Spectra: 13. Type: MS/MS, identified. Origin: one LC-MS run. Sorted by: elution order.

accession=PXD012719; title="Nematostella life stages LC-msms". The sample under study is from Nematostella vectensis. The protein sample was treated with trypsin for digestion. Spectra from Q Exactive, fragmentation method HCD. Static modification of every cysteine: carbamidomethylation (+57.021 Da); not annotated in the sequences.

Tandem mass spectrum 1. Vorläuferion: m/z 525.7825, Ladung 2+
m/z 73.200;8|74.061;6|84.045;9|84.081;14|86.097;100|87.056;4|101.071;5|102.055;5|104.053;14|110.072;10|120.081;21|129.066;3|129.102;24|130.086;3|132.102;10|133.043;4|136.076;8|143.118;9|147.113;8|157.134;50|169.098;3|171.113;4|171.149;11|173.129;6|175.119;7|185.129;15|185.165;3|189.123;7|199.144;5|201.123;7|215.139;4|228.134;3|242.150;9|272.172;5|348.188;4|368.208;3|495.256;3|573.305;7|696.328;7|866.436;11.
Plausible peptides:
- AIGLSNFNSK [0.99]
Molecular formula: C46H75N13O15 | Share of listed intensity explained: 68%
Peak labels: 86.10 imm. L/I, 157.13 a2, 129.10 y1-H2O, 120.08 imm. F, 185.13 b2, 84.08 imm. K-NH3, 866.44 y8, 242.15 b3, 143.12 internal-IG-CO, 147.11 y1, 201.12 internal-LS, 696.33 y6, 173.13 internal-LS-CO, 171.11 internal-IG, 87.06 imm. N, 348.19 y3, 495.26 y4, 130.09 y1-NH3

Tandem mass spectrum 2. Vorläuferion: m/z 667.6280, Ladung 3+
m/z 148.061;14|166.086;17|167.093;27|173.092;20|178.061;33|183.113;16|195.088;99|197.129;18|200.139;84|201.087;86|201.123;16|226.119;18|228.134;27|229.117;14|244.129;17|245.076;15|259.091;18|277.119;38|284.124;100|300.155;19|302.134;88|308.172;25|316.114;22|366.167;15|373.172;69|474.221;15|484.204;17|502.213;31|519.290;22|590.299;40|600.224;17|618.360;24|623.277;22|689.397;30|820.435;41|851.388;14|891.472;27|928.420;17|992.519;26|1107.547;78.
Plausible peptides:
- GHLDAELDKYMQHADEE [0.90]
Molecular formula: C84H125N23O32S | Share of listed intensity explained: 18% | Taxon: Nematostella vectensis
Peak labels: 195.09 b2, 167.09 a2, 308.17 b3, 623.28 b6, 259.09 y2-H2O, 600.22 y5, 851.39 b8, 148.06 y1

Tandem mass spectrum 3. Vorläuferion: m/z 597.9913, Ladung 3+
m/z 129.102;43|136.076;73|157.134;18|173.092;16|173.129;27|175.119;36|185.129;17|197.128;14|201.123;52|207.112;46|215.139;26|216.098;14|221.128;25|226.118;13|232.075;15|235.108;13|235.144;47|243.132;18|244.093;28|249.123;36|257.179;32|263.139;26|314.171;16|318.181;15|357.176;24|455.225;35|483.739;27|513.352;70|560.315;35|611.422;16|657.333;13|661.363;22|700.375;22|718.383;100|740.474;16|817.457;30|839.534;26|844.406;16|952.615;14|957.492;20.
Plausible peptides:
- VYELAIGGTAVGTGLNTR [0.90]
Molecular formula: C78H130N22O26 | Share of listed intensity explained: 36%
Peak labels: 718.38 y7, 136.08 imm. Y, 235.14 a2, 175.12 y1, 560.32 y5, 817.46 y8, 263.14 b2, 661.36 y6, 700.38 y7-H2O, 314.17 internal-ELA, 216.10 internal-GGT

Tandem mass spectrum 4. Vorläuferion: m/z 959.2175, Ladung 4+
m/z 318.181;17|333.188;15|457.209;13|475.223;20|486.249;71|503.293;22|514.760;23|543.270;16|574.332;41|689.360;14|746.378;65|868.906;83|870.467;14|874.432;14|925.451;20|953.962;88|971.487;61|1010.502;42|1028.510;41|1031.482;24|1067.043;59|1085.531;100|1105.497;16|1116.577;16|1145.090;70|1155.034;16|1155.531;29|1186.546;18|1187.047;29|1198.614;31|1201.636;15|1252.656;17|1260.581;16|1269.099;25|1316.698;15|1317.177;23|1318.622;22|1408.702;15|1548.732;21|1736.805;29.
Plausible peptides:
- EVVPEKYIDNDTVYHMQPSGSFVIGGPQGDAGLTGR [0.90]
Molecular formula: C168H257N45O56S | Share of listed intensity explained: 52% | Taxon: Nematostella vectensis
Peak labels: 1085.53 y12, 486.25 y10²⁺, 746.38 y8, 971.49 y10, 1010.50 y11-H2O, 574.33 y6, 1028.51 y11, 1198.61 y13, 1187.05 b21-NH3²⁺, 1031.48 b17²⁺, 514.76 y11²⁺, 503.29 y5, 1318.62 b23²⁺, 1186.55 b21-H2O²⁺, 1260.58 b22-NH3²⁺, 543.27 y12²⁺, 333.19 y3, 874.43 y9, 689.36 y7

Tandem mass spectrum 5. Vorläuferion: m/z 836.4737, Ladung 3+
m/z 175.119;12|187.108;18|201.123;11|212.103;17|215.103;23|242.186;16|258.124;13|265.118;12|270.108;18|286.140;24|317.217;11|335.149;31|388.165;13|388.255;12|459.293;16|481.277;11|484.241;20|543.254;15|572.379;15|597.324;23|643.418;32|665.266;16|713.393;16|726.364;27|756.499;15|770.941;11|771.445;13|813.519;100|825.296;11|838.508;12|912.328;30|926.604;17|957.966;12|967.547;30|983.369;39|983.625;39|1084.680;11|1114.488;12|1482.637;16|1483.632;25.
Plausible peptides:
- LKPGDTLIEPTSGNTGIGLALAAAVK [0.99]
Molecular formula: C111H191N29O36 | Share of listed intensity explained: 53% | Taxon: Nematostella vectensis
Peak labels: 813.52 y9, 983.63 y11, 643.42 y7, 967.55 b9, 286.14 internal-PTS, 597.32 internal-PGDTLI, 484.24 internal-PGDTL, 270.11 internal-PGD, 926.60 y10, 459.29 y5, 242.19 b2, 756.50 y8, 572.38 y6, 771.45 y17²⁺+i, 838.51 b8, 388.26 y4, 770.94 y17²⁺, 1084.68 y12, 317.22 y3

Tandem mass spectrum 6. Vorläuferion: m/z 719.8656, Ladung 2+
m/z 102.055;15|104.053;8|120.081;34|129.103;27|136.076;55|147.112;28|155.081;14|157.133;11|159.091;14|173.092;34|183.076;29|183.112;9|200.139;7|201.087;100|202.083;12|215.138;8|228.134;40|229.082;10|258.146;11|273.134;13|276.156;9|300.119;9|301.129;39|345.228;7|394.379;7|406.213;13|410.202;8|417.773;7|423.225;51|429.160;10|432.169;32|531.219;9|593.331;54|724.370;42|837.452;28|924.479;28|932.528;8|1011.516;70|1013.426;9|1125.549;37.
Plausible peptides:
- EALNSSLMGIFEK [0.99]
Molecular formula: C63H103N15O21S | Share of listed intensity explained: 70% | Taxon: Nematostella vectensis
Peak labels: 201.09 b2, 1011.52 y9, 593.33 y5, 423.23 y3, 724.37 y6, 228.13 internal-LN, 1125.55 y10, 173.09 a2, 120.08 imm. F, 183.08 b2-H2O, 147.11 y1, 924.48 y8, 837.45 y7, 129.10 y1-H2O, 102.06 a1, 202.08 internal-NS, 258.15 y2-H2O, 276.16 y2, 104.05 imm. M, 410.20 b4-H2O, 200.14 internal-LN-CO

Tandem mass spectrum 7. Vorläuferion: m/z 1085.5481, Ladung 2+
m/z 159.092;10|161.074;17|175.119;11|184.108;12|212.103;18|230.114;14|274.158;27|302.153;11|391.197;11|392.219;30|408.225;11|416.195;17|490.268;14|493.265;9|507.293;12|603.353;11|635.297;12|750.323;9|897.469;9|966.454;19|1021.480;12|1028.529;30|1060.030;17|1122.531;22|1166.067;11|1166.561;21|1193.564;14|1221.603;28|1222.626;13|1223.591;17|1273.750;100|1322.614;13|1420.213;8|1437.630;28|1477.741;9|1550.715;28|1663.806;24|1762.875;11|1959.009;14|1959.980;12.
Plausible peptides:
- NPPVVLLDEATSALDTETER [0.99]
Molecular formula: C92H152N24O36 | Share of listed intensity explained: 44%
Peak labels: 1028.53 y19²⁺, 1437.63 y13, 1550.72 y14, 1663.81 y15, 1122.53 y10, 212.10 b2, 1959.01 y18, 1193.56 y11, 490.27 b5-NH3, 1322.61 y12, 184.11 a2, 635.30 y5, 1021.48 y9, 507.29 b5, 175.12 y1, 1762.88 y16, 408.23 b4, 391.20 b4-NH3, 603.35 b6-NH3, 750.32 y6

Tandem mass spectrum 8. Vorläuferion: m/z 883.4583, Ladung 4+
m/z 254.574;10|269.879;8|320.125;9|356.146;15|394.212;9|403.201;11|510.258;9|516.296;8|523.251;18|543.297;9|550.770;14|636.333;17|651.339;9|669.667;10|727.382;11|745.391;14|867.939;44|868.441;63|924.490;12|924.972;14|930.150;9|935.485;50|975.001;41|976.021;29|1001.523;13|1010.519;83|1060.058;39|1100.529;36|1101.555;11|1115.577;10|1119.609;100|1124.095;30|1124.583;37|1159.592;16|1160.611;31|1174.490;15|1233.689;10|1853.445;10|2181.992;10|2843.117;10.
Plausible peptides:
- MSKPVTTPEEIAQVATISANGDKNIGELISSAMK [0.90]
Molecular formula: C150H256N40O53S2 | Share of listed intensity explained: 59% | Taxon: Nematostella vectensis
Peak labels: 1010.52 y20²⁺, 868.44 y17²⁺+i, 935.49 y9, 867.94 y17²⁺, 975.00 y19²⁺, 1060.06 y21²⁺, 1100.53 b10, 1124.10 y22²⁺, 523.25 y5, 636.33 y6, 1159.59 y23²⁺, 356.15 internal-PEE, 745.39 b7, 550.77 b10²⁺, 1001.52 y20-H2O²⁺, 924.49 y18²⁺, 727.38 b7-H2O, 1115.58 y22-NH3²⁺, 543.30 b5

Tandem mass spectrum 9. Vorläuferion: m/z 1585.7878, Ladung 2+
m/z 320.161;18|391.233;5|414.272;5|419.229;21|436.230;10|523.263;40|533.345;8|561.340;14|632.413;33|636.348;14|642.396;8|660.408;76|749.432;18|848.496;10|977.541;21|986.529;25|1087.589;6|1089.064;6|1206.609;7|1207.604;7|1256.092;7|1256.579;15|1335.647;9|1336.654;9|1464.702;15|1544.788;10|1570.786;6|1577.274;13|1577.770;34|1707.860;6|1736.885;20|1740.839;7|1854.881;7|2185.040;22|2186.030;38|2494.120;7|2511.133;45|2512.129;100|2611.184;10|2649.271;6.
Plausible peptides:
- KITAFVPNDGCLNYIEENDEVLISGFGR [0.90]
Molecular formula: C140H216N36O46S | Share of listed intensity explained: 88% | Taxon: Nematostella vectensis
Peak labels: 2512.13 y22+i, 660.41 b6, 2511.13 y22, 523.26 y5, 2186.03 y19+i, 1577.77 y14, 632.41 a6, 986.53 b9, 2185.04 y19, 419.23 internal-TAFV, 977.54 y9, 320.16 internal-TAF, 749.43 y7, 1464.70 y13, 636.35 y6, 561.34 b5, 1577.27 prec-NH3²⁺, 436.23 y4, 848.50 y8, 1336.65 y12+i, 1335.65 y12, 642.40 b6-H2O, 533.35 a5, 2494.12 y22-NH3, 1207.60 y11+i, 1854.88 y16, 1256.09 y22²⁺, 1740.84 y15, 1206.61 y11, 414.27 b4

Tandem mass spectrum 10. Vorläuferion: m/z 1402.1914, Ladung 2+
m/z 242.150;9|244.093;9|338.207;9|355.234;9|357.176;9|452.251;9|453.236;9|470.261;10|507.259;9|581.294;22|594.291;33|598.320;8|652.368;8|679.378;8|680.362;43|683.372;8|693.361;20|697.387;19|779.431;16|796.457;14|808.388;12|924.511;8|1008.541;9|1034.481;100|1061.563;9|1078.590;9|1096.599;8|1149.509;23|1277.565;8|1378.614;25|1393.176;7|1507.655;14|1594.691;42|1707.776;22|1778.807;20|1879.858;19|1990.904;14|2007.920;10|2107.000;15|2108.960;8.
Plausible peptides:
- QLIDQVVQTALSETQDPEDVSCTVK [0.99]
Molecular formula: C117H195N31O46S | Share of listed intensity explained: 95% | Taxon: Nematostella vectensis
Peak labels: 1034.48 y9, 680.36 b6-NH3, 1594.69 y14, 594.29 y5, 1378.61 y12, 1149.51 y10, 581.29 b5-NH3, 1707.78 y15, 693.36 y6, 1778.81 y16, 697.39 b6, 1879.86 y17, 779.43 b7-NH3, 2107.00 y19, 1507.66 y13, 796.46 b7, 1990.90 y18-NH3, 808.39 y7, 2007.92 y18, 470.26 b4, 357.18 internal-IDQ, 244.09 internal-DQ, 355.23 b3, 507.26 y4, 242.15 b2, 1008.54 b9-NH3, 452.25 b4-H2O, 453.24 b4-NH3, 338.21 b3-NH3, 1078.59 b10-H2O, 598.32 b5, 1096.60 b10, 679.38 b6-H2O, 924.51 b8, 1277.57 y11, 1393.18 prec-H2O²⁺

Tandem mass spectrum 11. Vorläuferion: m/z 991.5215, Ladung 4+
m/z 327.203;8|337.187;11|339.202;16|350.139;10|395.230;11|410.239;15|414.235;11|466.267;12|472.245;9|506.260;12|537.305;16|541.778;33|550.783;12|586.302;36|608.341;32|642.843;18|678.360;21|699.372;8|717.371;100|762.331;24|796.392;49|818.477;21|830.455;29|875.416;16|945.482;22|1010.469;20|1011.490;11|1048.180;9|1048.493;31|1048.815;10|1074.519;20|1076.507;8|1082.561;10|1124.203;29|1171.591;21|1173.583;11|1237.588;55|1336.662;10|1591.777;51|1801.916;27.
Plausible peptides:
- ITAADVQTAASAALAAQPTPVAAAPIPGTVYEDIPLSNMR [0.90]
Molecular formula: C174H284N46O57S | Share of listed intensity explained: 55% | Taxon: Nematostella vectensis
Peak labels: 717.37 y6, 1237.59 y10, 1591.78 y14, 796.39 y14²⁺, 830.46 y7, 1801.92 y16, 945.48 y8, 1171.59 b13, 1074.52 y9, 537.31 internal-PTPVAA, 339.20 b4-H2O, 410.24 internal-PVAAA, 466.27 internal-PTPVA, 395.23 internal-PTPV, 1336.66 y11, 472.25 b5, 327.20 internal-AALA, 699.37 b7

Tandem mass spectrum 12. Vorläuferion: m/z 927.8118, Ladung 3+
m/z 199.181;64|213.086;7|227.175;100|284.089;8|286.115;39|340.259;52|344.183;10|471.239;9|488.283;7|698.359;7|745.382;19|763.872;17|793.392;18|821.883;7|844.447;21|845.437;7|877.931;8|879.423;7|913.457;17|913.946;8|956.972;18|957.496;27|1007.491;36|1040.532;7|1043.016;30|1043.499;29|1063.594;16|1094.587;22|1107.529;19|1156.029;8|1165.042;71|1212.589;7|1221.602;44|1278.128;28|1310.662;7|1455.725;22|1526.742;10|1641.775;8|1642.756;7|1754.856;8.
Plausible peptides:
- ILLLDEATSALDSESEHLVQEALER [0.99]
Molecular formula: C119H197N31O45 | Share of listed intensity explained: 68% | Taxon: Nematostella vectensis
Peak labels: 227.18 b2, 1165.04 y21²⁺, 199.18 a2, 340.26 b3, 1007.49 y18²⁺, 1043.02 y19²⁺, 1278.13 y23²⁺, 1094.59 y9, 844.45 y7, 745.38 y6, 1107.53 y20²⁺, 956.97 y17²⁺, 913.46 y16²⁺, 763.87 y13²⁺, 1526.74 y13, 1641.78 y14, 877.93 y15²⁺, 1754.86 y15, 1156.03 y21-H2O²⁺, 1310.66 y11, 488.28 y4, 1212.59 y22-H2O²⁺

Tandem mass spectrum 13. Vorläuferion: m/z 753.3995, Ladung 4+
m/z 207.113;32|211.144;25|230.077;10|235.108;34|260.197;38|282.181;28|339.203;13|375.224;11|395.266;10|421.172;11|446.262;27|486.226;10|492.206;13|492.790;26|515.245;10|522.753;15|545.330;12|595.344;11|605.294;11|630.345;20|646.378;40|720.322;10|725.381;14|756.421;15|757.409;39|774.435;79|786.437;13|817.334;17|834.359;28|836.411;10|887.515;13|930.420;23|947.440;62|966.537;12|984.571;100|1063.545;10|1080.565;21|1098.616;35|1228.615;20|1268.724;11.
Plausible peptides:
- AYADALDNIPLALAENSGLNPIQTVADIK [0.99]
Molecular formula: C133H216N34O45 | Share of listed intensity explained: 86%
Peak labels: 984.57 y9, 774.44 y7, 947.44 b9, 646.38 y6, 757.41 y7-NH3, 260.20 y2, 1098.62 y10, 235.11 b2, 207.11 a2, 834.36 b8, 282.18 internal-PLA, 446.26 y4, 492.79 y9²⁺, 211.14 internal-IP, 930.42 b9-NH3, 1228.62 b12, 817.33 b8-NH3, 756.42 y7-H2O, 887.52 y8, 492.21 b5, 339.20 internal-PIQ, 545.33 y5, 375.22 y3, 421.17 b4, 595.34 internal-PLALAE, 1268.72 y12, 605.29 b6, 720.32 b7, 230.08 internal-DN, 395.27 internal-IPLA